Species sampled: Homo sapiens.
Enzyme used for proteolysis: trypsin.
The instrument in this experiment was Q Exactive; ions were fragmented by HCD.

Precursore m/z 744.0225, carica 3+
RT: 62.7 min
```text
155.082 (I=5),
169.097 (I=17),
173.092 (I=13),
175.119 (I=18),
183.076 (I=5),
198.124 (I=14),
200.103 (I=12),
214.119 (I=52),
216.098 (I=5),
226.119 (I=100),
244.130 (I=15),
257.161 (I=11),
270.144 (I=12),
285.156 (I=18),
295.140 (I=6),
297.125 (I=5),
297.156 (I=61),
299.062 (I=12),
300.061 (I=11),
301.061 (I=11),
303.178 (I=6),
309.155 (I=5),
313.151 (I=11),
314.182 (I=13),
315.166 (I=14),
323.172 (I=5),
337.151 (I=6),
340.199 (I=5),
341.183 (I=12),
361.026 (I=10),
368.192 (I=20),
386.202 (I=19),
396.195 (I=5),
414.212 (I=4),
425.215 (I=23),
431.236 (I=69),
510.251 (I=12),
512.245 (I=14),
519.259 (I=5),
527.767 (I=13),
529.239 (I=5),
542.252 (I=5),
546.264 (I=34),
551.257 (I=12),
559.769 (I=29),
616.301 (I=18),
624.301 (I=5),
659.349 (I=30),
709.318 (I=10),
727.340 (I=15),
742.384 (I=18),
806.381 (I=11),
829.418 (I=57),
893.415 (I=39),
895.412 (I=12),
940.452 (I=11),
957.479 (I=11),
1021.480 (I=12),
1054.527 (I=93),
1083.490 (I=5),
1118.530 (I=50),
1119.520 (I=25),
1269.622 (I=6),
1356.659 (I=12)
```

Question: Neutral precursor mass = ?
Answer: 2229.046 Da. Working: subtract the proton mass 1.00728 from the m/z, then multiply by 3.

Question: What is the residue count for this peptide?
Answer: A total of 21 residues.

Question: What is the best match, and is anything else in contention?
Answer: AAAATPQAQSSQPQSM(ox)LDQQR, probability 99%

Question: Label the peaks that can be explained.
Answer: 175.119 (y1), 214.119 (b3), 226.119 (internal AAT-18), 244.130 (internal AAT), 257.161 (a4), 270.144 (internal ATP), 285.156 (b4), 295.140 (internal SQP-18), 297.156 (internal PQA), 303.178 (y2), 313.151 (internal SQP), 315.166 (internal AAAT), 341.183 (internal AATP), 368.192 (b5-18), 386.202 (b5), 414.212 (y3-17), 425.215 (internal PQAQ), 431.236 (y3), 512.245 (internal PQAQS), 527.767 (y9-64^2), 529.239 (y4-17), 546.264 (y4), 551.257 (y9-17^2), 559.769 (y9^2), 659.349 (y5), 742.384 (y6-64), 806.381 (y6), 829.418 (y7-64), 893.415 (y7), 957.479 (y8-64), 1021.480 (y8), 1054.527 (y9-64), 1118.530 (y9), 1269.622 (y11-64), 1356.659 (y12-64)

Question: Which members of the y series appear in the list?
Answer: y1, y2, y3, y4, y5, y6, y7, y8 and y9.